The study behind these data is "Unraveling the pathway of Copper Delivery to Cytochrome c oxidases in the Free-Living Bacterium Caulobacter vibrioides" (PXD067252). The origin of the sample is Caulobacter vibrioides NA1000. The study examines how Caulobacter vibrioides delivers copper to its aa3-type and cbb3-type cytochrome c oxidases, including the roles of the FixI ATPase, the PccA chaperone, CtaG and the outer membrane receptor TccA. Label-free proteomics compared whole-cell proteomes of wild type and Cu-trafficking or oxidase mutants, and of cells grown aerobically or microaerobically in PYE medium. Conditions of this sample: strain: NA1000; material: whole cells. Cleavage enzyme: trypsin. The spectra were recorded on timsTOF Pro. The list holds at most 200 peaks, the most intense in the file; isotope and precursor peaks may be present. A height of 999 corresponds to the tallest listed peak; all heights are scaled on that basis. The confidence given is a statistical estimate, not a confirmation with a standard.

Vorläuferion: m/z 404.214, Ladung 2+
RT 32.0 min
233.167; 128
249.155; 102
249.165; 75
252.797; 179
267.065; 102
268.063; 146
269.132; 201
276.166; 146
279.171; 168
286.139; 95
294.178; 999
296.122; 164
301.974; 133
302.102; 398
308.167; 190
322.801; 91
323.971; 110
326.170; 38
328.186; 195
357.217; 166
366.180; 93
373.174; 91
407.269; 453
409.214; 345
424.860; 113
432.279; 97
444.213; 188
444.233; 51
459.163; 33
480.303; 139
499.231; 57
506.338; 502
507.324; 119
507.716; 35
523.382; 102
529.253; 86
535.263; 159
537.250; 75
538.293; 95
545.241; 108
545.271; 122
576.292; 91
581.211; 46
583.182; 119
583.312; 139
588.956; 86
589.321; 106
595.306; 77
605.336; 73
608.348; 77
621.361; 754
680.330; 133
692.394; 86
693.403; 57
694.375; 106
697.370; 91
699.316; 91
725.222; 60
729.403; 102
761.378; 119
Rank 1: DADVLFK - very high, 99%
Elemental formula: C37H58N8O12 | Calculated monoisotopic mass: 806.4174 Da | Matched intensity: 38% | Cleavages seen: 5 of 6 | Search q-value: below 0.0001 | Protein match: NAD(P) transhydrogenase subunit alpha part 1 (CCNA_03414, A0A0H3CC88) | Measured neutral mass: 806.413 Da
Ions assigned: y(2) (294.178); y(5) (621.361); y(4) (506.338); y(3) (407.269); b(3) (302.102); int(DVL) (328.186); int(ADV) (286.139); y(6) (692.394); y(6) isotope (693.403)